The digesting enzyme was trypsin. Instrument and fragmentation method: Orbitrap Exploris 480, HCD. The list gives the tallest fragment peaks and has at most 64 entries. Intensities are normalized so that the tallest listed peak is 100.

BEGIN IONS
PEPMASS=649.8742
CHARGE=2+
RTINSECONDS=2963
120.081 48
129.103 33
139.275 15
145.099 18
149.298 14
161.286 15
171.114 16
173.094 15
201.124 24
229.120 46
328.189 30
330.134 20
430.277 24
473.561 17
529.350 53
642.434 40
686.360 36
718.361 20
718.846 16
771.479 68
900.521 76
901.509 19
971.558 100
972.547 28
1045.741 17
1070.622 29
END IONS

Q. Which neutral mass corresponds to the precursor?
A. Neutral mass: 1297.734 Da; formula: (m/z − 1.00728) × 2.

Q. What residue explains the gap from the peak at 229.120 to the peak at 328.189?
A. It works out to 99.069, which fits valine (V) (residue mass 99.068).

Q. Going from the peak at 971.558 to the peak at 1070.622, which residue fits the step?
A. It works out to 99.064, which fits valine (V) (residue mass 99.068).

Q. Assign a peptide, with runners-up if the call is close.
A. LDVAEEIVAALR
Confidence: 0.99
Close rivals: -

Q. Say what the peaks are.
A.
171.11 → int. VA
201.12 → a2
229.12 → b2
328.19 → b3
330.13 → int. AEE
430.28 → y4
529.35 → y5
642.43 → y6
771.48 → y7
900.52 → y8
971.56 → y9
1070.62 → y10

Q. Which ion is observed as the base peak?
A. mz=971.558; ion=y9; description=the last 9 residues (AEEIVAALR), charge 1+

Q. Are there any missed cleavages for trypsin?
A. No, none.

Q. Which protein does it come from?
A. D-3-phosphoglycerate dehydrogenase (SAMN02745219_03140, A0A1M6LFM6, Desulfofundulus thermosubterraneus), residues 293 to 304.

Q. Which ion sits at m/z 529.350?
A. m/z 529.350 = y5; the last 5 residues (VAALR), charge 1+.